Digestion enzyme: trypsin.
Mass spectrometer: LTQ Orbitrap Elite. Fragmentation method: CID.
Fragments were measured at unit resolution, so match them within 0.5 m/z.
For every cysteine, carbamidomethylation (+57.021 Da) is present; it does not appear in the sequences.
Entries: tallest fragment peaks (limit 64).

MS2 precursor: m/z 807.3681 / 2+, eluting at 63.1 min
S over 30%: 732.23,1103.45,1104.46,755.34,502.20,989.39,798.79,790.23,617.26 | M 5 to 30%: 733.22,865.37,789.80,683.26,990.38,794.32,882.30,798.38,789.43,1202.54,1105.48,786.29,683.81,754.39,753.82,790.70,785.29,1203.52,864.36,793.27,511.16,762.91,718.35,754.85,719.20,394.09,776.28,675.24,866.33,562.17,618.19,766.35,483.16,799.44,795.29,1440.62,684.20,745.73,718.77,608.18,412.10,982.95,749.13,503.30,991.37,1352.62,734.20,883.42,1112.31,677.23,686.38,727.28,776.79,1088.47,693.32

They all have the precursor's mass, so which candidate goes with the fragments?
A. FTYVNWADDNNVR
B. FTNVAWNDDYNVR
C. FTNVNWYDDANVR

A, i.e. FTYVNWADDNNVR. The number of matched b and y ions is 12 for A, 3 for B and 2 for C.

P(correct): 99%
Annotation: 502.20 y4; 617.26 y5; 732.23 y6; 989.39 y8; 1103.45 y9; 1202.54 y10; 683.26 y11^2; 412.10 b3; 511.16 b4; 882.30 b7; 1112.31 b9; 785.29 y7-H2O; 786.29 y7-NH3; 394.09 b3-H2O; 608.18 b5-NH3; 793.27 b6-H2O; 794.32 b6-NH3; 864.36 b7-H2O; 865.37 b7-NH3; 483.16 a4; 798.79 parent-H2O^2; 503.30 y4 13C; 618.19 y5 13C; 733.22 y6 13C; 795.29 b6-NH3 13C; 866.33 b7-NH3 13C; 883.42 b7 13C; 990.38 y8 13C; 1104.46 y9 13C; 1203.52 y10 13C